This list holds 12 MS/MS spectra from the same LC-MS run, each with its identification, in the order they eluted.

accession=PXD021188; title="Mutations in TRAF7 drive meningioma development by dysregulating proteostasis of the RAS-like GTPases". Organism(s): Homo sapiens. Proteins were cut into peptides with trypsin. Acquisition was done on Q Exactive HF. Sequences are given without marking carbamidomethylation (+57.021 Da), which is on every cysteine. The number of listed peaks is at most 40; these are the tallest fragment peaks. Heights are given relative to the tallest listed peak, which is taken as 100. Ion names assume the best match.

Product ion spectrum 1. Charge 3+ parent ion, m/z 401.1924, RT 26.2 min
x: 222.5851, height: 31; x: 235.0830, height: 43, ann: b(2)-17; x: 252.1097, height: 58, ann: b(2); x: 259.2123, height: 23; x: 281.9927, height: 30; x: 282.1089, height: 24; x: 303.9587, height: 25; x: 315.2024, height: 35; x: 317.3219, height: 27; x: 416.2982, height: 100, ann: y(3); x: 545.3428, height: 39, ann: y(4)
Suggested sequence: NHEM[Oxidation]EEIRK (90%)
Modifications: oxidation on M4 | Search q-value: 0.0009 | Stretches of unproven order: N1-H2, E3-E5, I7-K9

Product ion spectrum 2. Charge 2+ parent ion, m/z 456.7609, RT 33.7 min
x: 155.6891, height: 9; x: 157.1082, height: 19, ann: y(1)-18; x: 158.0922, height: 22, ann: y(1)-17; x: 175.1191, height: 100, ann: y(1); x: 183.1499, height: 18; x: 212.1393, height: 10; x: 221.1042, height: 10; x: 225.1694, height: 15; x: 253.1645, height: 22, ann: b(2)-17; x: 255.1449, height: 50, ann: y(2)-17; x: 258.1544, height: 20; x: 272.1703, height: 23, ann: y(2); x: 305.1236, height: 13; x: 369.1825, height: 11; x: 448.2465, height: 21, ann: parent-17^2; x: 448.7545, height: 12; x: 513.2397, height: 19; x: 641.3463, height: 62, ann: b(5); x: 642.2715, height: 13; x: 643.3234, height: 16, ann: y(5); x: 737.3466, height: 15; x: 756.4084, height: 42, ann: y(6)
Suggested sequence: RLFSHPR (99%)
Modifications: none | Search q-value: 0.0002 | Stretches of unproven order: F3-H5

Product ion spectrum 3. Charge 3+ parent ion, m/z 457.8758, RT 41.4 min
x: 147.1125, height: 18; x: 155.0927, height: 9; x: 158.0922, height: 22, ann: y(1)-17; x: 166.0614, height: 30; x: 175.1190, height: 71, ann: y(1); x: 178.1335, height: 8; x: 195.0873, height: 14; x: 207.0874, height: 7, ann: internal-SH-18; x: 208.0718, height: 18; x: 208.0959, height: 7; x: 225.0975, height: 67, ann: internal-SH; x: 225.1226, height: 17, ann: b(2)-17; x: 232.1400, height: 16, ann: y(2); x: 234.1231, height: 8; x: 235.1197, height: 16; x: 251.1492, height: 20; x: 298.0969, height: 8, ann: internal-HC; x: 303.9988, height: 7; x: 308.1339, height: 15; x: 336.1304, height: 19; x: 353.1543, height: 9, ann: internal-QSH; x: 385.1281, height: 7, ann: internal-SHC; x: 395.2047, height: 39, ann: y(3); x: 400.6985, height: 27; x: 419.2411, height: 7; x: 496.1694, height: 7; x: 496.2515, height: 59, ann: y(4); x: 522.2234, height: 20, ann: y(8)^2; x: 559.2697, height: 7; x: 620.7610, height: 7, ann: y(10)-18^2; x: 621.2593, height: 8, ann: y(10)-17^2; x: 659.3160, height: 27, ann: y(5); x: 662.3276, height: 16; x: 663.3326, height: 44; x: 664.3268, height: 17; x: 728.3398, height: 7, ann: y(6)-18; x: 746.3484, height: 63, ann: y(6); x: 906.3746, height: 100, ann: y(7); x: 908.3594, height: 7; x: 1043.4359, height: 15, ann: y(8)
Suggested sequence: IQSHCSYTYGR (99%)
Modifications: only the fixed ones | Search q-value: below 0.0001 | Stretches of unproven order: I1-S3

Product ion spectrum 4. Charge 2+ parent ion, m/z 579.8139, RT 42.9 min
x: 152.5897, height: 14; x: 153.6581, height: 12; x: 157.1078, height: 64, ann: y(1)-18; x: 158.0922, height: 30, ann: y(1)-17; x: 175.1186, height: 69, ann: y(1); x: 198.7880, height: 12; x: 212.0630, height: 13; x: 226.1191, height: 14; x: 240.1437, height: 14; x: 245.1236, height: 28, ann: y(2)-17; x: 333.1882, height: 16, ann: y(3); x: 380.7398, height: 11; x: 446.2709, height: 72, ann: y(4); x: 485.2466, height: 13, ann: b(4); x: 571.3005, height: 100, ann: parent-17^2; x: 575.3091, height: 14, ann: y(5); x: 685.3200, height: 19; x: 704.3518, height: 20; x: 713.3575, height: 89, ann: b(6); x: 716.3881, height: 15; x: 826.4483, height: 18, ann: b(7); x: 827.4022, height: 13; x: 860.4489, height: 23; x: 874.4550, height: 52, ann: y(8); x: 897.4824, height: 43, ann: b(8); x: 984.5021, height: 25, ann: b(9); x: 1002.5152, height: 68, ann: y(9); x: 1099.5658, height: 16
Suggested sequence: RQAEVELASR (99%)
Modifications: none | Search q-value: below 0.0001 | Stretches of unproven order: A3-E4

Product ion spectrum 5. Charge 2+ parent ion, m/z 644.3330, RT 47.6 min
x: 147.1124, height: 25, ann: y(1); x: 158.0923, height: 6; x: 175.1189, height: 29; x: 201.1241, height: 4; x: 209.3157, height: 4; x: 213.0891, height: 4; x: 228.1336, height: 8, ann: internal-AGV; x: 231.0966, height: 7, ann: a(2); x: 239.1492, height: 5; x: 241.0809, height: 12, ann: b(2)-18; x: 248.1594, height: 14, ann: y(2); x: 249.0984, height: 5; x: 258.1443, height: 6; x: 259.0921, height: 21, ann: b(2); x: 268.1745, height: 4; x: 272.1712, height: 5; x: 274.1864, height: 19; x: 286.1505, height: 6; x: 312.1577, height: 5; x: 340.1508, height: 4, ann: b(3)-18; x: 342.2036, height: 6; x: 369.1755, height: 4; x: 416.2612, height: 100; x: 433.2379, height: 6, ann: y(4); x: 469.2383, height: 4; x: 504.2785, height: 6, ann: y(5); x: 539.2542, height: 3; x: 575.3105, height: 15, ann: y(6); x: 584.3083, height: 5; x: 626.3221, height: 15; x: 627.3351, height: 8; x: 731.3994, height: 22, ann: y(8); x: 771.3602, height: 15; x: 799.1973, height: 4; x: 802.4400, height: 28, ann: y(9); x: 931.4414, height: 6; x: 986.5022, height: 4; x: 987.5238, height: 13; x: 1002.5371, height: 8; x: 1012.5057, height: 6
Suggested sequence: EEVQAGVAAANTK (99%)
Modifications: none | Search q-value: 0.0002 | Stretches of unproven order: V3-Q4, G6-V7, A10-N11

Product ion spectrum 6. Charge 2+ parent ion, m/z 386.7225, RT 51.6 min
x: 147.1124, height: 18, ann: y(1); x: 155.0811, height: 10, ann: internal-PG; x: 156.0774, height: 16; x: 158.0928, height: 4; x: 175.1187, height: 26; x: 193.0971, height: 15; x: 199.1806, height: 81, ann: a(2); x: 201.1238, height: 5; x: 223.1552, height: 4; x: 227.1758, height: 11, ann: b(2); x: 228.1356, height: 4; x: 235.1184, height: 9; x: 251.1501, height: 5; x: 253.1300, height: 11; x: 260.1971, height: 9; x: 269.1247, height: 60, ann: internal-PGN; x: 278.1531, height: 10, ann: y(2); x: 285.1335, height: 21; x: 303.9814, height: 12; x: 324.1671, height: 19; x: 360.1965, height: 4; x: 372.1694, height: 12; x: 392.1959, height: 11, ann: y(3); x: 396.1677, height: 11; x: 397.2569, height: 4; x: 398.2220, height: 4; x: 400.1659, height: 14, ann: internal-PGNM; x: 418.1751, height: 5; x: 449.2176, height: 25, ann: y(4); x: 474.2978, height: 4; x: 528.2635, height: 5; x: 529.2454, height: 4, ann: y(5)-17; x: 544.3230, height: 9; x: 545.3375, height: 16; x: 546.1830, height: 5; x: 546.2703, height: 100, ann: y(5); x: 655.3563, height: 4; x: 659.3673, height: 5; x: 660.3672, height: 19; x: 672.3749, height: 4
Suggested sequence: ILPGNMK (99%)
Modifications: none | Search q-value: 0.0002 | Stretches of unproven order: none

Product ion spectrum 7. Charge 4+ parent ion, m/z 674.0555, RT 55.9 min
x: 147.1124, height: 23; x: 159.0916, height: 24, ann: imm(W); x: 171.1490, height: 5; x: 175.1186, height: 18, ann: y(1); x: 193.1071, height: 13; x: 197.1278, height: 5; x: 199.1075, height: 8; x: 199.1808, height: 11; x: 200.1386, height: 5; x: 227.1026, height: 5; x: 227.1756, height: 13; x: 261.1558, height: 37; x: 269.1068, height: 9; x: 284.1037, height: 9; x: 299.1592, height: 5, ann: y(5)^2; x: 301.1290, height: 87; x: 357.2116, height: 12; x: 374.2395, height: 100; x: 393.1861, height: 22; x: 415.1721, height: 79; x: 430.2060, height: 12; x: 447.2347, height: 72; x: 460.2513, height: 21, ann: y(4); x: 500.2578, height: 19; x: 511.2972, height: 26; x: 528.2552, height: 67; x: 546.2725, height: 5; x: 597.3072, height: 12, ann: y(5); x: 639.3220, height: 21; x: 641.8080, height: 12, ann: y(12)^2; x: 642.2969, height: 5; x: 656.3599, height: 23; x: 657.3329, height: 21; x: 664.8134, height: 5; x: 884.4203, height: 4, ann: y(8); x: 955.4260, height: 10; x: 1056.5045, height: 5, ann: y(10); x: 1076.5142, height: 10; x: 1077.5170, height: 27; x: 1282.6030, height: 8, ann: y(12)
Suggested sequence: KPECGSWDVSHQPETADTAHGVER (90%)
Modifications: only the fixed ones | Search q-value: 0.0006 | Stretches of unproven order: K1-Q12, P13-E14, T15-A16, D17-A19, G21-E23

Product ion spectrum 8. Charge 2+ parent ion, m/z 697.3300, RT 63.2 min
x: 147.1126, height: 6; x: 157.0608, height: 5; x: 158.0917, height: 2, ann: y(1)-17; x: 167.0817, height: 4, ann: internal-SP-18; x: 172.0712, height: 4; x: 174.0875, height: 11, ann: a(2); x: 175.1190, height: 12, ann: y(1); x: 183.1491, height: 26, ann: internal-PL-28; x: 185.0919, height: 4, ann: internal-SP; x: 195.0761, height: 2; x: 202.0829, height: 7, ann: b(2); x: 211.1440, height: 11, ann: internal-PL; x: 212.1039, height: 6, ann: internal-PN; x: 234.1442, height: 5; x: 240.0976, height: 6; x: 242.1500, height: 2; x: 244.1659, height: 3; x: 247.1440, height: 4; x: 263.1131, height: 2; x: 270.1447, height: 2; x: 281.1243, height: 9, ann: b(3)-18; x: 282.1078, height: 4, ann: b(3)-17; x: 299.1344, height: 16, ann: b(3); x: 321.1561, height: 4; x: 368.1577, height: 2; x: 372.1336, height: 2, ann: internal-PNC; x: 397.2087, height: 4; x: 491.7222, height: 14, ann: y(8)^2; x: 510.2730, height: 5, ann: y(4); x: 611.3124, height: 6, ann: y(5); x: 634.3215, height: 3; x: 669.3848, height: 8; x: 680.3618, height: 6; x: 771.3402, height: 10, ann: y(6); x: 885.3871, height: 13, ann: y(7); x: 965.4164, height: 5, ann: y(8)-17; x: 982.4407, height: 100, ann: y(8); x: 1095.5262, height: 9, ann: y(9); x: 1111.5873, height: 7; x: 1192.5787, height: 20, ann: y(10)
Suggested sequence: NSPLPNCTYATR (99%)
Modifications: only the fixed ones | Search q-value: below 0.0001 | Stretches of unproven order: N1-S2, Y9-T11

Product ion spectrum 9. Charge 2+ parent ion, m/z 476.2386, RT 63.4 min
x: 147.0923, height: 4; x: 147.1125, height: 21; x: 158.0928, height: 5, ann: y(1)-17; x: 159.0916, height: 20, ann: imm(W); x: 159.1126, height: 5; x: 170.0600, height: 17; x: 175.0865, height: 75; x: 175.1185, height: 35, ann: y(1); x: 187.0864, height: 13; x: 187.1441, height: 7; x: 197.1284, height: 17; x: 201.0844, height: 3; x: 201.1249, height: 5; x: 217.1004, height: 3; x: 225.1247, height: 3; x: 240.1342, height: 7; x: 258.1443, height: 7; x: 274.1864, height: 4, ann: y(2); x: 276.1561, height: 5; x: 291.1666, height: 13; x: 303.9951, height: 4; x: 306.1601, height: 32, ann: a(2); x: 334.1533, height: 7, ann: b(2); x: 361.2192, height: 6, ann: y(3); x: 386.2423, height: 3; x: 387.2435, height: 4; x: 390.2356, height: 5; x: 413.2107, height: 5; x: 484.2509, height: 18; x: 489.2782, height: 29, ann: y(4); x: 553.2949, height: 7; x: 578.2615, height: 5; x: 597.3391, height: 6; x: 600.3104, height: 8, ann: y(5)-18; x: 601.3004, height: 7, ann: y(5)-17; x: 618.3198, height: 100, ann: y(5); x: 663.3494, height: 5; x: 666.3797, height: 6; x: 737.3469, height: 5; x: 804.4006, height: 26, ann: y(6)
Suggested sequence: FWEQSVR (99%)
Modifications: none | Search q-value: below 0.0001 | Stretches of unproven order: none

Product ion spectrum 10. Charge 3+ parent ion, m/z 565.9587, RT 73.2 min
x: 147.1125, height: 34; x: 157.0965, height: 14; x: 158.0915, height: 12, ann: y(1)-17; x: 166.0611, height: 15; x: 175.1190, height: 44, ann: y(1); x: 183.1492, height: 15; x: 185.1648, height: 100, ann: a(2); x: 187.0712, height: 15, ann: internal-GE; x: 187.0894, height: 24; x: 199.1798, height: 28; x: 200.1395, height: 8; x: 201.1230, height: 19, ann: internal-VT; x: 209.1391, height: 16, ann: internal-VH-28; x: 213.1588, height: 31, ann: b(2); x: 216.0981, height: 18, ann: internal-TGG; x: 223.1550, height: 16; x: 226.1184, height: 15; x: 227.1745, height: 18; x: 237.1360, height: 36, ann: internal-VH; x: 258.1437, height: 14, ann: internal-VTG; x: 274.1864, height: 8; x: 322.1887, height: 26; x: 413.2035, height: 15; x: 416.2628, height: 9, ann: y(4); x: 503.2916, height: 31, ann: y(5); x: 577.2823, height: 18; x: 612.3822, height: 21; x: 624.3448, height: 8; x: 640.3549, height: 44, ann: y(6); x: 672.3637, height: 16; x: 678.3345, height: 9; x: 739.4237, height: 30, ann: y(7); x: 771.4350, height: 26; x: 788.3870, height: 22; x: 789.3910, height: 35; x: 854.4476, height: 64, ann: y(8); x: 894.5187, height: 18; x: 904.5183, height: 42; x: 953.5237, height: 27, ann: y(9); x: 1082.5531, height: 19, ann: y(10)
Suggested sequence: LVTGGGEEVDVHSLGAR (99%)
Modifications: none | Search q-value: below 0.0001 | Stretches of unproven order: L1-V2, T3-E7, L14-A16

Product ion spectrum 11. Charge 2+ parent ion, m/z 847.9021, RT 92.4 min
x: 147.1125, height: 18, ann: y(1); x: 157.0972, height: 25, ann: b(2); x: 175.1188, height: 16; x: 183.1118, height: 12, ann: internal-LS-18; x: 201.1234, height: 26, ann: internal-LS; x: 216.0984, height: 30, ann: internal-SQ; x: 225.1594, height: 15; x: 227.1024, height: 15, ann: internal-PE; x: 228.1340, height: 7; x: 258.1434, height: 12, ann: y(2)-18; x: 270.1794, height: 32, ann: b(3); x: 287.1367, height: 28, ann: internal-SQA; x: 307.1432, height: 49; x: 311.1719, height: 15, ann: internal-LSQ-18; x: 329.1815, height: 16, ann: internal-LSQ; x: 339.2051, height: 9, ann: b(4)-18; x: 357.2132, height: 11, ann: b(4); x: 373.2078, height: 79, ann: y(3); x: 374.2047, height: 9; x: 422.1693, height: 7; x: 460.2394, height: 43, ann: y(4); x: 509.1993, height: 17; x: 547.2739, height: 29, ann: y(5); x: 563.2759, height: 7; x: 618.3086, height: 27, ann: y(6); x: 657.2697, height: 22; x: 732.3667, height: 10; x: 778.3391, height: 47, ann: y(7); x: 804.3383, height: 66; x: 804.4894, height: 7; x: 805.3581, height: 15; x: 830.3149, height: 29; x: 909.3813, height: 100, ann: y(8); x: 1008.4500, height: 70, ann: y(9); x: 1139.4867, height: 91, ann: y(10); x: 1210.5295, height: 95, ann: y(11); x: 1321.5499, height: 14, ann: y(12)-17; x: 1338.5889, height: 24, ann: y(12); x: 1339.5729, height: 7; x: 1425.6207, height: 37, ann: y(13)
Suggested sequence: GVLSQAMVMCASSPEK (99%)
Modifications: only the fixed ones | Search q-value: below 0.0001 | Stretches of unproven order: G1-V2, P14-E15

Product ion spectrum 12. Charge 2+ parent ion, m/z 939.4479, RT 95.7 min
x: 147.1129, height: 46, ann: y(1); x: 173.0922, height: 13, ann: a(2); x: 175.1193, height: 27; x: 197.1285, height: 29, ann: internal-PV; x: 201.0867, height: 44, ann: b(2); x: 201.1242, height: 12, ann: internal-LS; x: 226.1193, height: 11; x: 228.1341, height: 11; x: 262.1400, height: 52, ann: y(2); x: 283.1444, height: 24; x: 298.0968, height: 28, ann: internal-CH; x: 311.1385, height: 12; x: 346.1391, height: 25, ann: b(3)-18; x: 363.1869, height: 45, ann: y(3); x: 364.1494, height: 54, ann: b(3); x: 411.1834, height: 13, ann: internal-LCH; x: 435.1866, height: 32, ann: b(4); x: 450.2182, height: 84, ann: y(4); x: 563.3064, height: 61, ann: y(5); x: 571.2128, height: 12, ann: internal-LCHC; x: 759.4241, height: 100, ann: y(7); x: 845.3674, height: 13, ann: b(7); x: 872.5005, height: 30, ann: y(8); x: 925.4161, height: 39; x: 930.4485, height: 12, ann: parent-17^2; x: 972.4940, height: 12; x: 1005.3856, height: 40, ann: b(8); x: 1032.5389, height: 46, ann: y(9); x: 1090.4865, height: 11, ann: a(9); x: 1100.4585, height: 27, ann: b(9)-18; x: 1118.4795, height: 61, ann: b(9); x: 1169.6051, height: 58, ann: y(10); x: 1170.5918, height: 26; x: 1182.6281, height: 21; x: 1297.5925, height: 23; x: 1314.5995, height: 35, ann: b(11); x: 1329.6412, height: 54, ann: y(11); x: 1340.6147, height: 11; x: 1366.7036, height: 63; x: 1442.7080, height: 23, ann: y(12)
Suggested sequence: EAYALCHCLPVLSTDK picked at isotope +1 (90%)
Modifications: only the fixed ones | Stretches of unproven order: E1-A2, P10-V11